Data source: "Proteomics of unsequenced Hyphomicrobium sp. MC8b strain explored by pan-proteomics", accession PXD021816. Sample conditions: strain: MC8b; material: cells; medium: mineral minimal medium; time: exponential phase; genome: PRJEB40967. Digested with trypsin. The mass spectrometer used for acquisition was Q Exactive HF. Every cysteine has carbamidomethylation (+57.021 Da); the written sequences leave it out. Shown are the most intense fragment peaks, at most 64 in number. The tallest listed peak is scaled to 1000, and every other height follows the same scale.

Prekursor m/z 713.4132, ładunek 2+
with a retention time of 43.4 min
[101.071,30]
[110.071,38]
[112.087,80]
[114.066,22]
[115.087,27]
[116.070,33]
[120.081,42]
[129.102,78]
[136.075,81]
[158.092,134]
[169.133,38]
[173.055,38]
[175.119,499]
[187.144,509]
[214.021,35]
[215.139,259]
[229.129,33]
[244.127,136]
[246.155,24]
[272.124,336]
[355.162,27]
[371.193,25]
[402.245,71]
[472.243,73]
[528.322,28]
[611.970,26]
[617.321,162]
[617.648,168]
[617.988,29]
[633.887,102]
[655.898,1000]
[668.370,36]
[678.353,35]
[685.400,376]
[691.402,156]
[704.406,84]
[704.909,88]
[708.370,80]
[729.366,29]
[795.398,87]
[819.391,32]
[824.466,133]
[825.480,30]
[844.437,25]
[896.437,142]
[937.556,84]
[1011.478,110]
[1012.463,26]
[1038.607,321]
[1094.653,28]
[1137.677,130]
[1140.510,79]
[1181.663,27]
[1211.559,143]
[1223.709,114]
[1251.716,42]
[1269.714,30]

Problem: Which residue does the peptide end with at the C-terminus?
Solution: Arginine [R].

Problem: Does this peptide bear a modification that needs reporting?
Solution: No, there is none to report.

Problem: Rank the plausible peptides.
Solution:
* DGVVTIRPIAGTAR, probability 99%

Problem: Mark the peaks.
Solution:
175.119  y1
246.155  y2
685.400  y7
528.322  y10^2
655.898  y13^2
173.055  b2
272.124  b3
371.193  b4
472.243  b5
1251.716  b13
158.092  y1-NH3
229.129  y2-NH3
668.370  y7-NH3
824.466  y8-NH3
937.556  y9-NH3
1038.607  y10-NH3
1137.677  y11-NH3
244.127  a3
1223.709  a13
704.406  parent-H2O^2
704.909  parent-NH3^2
187.144  int TI-CO
215.139  int TI
112.087  R-NH3 immonium

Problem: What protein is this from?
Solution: Anthranilate synthase component 1 (trpE, N0B4N3, Hyphomicrobium denitrificans), residues 320 to 333.

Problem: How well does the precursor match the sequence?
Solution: Taking 713.4123 as the calculated m/z, the error equals +1.3 ppm.

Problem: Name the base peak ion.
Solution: The peak at m/z 655.898 is y13^2: the last 13 residues (GVVTIRPIAGTAR), charge 2+.

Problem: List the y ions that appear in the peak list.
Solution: y1, y2, y7, y10 and y13.